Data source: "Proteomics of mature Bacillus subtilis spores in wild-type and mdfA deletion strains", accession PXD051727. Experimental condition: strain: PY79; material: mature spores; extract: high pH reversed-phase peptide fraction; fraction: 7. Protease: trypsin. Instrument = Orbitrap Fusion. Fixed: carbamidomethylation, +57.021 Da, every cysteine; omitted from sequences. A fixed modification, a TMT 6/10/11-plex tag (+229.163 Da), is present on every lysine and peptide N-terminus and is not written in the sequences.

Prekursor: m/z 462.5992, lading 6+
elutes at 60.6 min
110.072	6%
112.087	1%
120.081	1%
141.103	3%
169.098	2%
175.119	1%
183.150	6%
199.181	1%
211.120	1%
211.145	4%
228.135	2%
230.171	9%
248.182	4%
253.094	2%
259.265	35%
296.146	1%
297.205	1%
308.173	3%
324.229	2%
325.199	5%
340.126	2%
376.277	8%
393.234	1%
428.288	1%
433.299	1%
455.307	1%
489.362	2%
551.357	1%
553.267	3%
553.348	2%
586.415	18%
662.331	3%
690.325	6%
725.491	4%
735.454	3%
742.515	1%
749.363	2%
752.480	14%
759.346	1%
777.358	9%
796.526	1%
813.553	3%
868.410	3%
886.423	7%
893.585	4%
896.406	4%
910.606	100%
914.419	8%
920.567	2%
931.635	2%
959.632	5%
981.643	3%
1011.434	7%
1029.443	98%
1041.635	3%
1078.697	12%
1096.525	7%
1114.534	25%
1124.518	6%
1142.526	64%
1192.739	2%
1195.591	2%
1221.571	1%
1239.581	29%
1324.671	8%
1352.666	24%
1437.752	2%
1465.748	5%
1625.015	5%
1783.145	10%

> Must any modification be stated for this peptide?
Modifications to report: none.

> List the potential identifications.
YCHSHDIPIILNPAPARPLK
Est. probability: 99%

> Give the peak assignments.
| m/z | ion |
|---|---|
| 910.606 | y6 |
| 1029.443 | b6 |
| 1142.526 | b7 |
| 1239.581 | b8 |
| 1114.534 | a7 |
| 1352.666 | b9 |
| 586.415 | y3 |
| 1078.697 | y8 |
| 777.358 | b4 |
| 230.171 | intact tag |
| 1324.671 | a9 |
| 376.277 | y1 |
| 914.419 | b5 |
| 1011.434 | b6-H2O |
| 886.423 | a5 |
| 183.150 | internal IP-CO |
| 110.072 | Imm-H |
| 690.325 | b3 |
| 1124.518 | b7-H2O |
| 325.199 | internal PAR |
| 1465.748 | b10 |
| 211.145 | internal IP |
| 893.585 | y6-NH3 |
| 896.406 | b5-H2O |
| 725.491 | y4-NH3 |
| 662.331 | a3 |
| 981.643 | y7 |
| 141.103 | internal PA-CO |
| 553.267 | b2 |
| 813.553 | y5 |
| 253.094 | internal HD |
| 340.126 | internal SHD |
| 489.362 | y2 |
| 228.135 | internal LN |
| 324.229 | internal IPI |
| 1437.752 | a10 |
| 169.098 | internal PA |
| 1192.739 | y9 |
| 920.567 | y15-NH3(2+) |
| 749.363 | a4 |
| 742.515 | y4 |
| 1221.571 | b8-H2O |
| 551.357 | internal PIILN |
| 112.087 | Imm-R-NH3 |
| 759.346 | b4-H2O |
| 796.526 | y5-NH3 |
| 393.234 | b1 |

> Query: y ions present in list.
y1, y2, y3, y4, y5, y6, y7, y8 and y9.

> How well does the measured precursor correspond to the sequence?
The mass error is -0.1 ppm, as the calculated m/z is 462.5992.